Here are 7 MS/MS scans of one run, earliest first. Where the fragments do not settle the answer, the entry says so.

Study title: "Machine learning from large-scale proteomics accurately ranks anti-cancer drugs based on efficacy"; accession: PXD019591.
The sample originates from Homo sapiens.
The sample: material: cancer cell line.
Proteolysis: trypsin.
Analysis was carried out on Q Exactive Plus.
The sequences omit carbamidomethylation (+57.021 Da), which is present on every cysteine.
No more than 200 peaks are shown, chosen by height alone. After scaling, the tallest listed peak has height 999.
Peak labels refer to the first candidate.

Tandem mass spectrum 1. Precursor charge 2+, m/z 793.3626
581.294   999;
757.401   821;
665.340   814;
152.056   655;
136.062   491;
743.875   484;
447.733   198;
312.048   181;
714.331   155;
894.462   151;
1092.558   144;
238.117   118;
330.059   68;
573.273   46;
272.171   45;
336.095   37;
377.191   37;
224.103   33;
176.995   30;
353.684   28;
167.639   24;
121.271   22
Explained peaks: 272.171: y2, 757.401: y7, 894.462: y8, 447.733: y8^2, 1092.558: y10, 714.331: y13^2, 581.294: y11-H3PO4^2, 665.340: y13-H3PO4^2, 238.117: b3-H2O, 336.095: PAS[Phospho] internal
Match: SAPAS[Phospho]PTHPGLMSPR
P(correct): 90%
Mods: phosphorylation on S5
Molecular formula: C64H105N20O23PS
Calculated mass: 1584.7120 Da
Neutral mass: 1584.711 Da

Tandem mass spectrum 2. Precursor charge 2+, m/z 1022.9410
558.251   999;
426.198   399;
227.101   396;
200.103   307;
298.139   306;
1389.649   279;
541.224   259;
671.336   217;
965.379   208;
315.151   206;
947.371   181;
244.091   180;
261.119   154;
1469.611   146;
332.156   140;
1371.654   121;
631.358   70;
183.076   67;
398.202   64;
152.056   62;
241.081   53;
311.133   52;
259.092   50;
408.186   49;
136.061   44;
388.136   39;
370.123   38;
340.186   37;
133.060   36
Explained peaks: 133.060: y1, 261.119: y2, 332.156: y3, 558.251: y5, 671.336: y6, 259.092: b2, 388.136: b3, 244.091: y2-NH3, 541.224: y5-NH3, 241.081: b2-H2O, 370.123: b3-H2O, 965.379: b8-H3PO4, 1389.649: b12-H3PO4, 1469.611: b12-H2O, 200.103: AQ internal, 227.101: PE internal, 298.139: PEA internal, 340.186: LPE internal, 426.198: PEAQ internal
Match: EEEEEIHS[Phospho]PTLLPEAQN
P(correct): 95%
Alternative assignments: EEEEEIHSPT[Phospho]LLPEAQN - 5%
Mods: phosphorylation on S8
Molecular formula: C83H130N21O37P
Calculated mass: 2043.8674 Da
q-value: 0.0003
Neutral mass: 2043.867 Da

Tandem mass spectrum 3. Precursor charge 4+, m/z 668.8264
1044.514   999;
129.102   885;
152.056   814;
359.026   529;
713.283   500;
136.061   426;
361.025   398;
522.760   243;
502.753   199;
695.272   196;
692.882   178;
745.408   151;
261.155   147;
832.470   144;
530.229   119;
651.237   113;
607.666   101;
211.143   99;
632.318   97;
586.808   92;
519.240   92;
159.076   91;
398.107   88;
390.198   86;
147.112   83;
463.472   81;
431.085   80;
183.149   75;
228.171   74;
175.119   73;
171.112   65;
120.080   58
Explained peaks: 147.112: y1, 261.155: y2, 390.198: y3, 519.240: y4, 632.318: y5, 745.408: y6, 1044.514: y9, 522.760: y9^2, 586.808: y10^2, 692.882: y12^2, 159.076: b2, 713.283: b7, 129.102: y1-H2O, 832.470: y15-H3PO4^2, 695.272: b7-H2O, 183.149: PL-CO internal, 211.143: PL internal, 228.171: VK internal
Match: TGSDHTNPTS[Phospho]PLLVKPSDLLEENK
P(correct): 98%
Mods: phosphorylation on S10
Molecular formula: C111H183N30O44P
Calculated mass: 2671.2742 Da
Neutral mass: 2671.276 Da

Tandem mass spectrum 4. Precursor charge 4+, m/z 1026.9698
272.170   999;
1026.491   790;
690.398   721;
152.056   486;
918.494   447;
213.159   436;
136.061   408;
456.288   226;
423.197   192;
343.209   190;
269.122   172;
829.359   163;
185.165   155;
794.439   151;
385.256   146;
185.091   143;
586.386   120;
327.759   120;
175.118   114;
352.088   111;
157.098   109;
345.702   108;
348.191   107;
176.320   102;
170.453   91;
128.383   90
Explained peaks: -
Match: none found
Neutral mass: 4103.850 Da

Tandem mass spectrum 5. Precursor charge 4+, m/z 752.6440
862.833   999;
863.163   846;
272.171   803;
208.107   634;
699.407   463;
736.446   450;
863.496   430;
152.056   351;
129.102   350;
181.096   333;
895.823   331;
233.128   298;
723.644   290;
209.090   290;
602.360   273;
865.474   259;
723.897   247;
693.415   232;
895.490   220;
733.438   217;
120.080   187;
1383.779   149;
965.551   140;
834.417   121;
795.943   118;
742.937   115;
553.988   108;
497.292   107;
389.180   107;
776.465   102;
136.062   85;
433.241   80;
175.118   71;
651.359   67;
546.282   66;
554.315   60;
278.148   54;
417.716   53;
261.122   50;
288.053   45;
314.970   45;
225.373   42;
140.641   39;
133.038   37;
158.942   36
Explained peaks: 175.118: y1, 272.171: y2, 834.417: y7, 417.716: y7^2, 546.282: y9^2, 651.359: y11^2, 736.446: y7-H3PO4, 497.292: y9-H3PO4^2, 602.360: y11-H3PO4^2, 208.107: b2-H2O, 209.090: b2-NH3, 865.474: b7-H2O, 433.241: b7-H2O^2, 233.128: PY-CO internal, 261.122: PY internal, 389.180: PYQ internal, 120.080: immonium F
Match: QPPYQLRPSLFVLS[Phospho]PIKEPAKVS[Phospho]PR
P(correct): 65%
Alternative assignments: QPPYQLRPS[Phospho]LFVLSPIKEPAKVS[Phospho]PR - 20%; QPPY[Phospho]QLRPSLFVLSPIKEPAKVS[Phospho]PR - 5%
Neutral mass: 3006.547 Da

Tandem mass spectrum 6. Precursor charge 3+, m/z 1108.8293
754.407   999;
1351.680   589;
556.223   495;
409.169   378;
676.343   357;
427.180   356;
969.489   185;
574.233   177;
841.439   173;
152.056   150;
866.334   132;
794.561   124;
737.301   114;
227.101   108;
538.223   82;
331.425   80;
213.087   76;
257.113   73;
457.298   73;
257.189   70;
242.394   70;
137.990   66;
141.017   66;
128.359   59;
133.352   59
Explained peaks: 754.407: y7, 841.439: y8, 969.489: y10, 1351.680: y14, 676.343: y14^2, 257.113: b2, 574.233: b5, 737.301: b6, 866.334: b7, 427.180: b4-H2O, 556.223: b5-H2O, 227.101: PE internal
Match: [Acetyl]-VDSTEYEVASQPEVETS[Phospho]PLGDGASPGPEQVK
P(correct): 45%
Alternative assignments: [Acetyl]-VDSTEYEVAS[Phospho]QPEVETSPLGDGASPGPEQVK - 40%; [Acetyl]-VDSTEYEVASQPEVET[Phospho]SPLGDGASPGPEQVK - 5%
Neutral mass: 3323.466 Da

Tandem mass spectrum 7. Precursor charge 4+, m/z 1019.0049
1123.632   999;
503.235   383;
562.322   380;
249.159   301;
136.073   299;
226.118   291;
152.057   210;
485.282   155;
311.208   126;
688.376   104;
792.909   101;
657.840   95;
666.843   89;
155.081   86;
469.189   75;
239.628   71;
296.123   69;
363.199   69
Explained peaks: 688.376: y6, 485.282: y9^2, 1123.632: y11, 562.322: y11^2, 249.159: a2, 155.081: PG internal, 226.118: PGA internal, 136.073: immonium Y
Match: YLPGAITSPDEHILTPDSSFSKS[Phospho]PESLPGPALEDIAIK
P(correct): 15%
Alternative assignments: YLPGAITS[Phospho]PDEHILTPDSSFSKSPESLPGPALEDIAIK - 15%; YLPGAITSPDEHILT[Phospho]PDSSFSKSPESLPGPALEDIAIK - 10%
Neutral mass: 4071.990 Da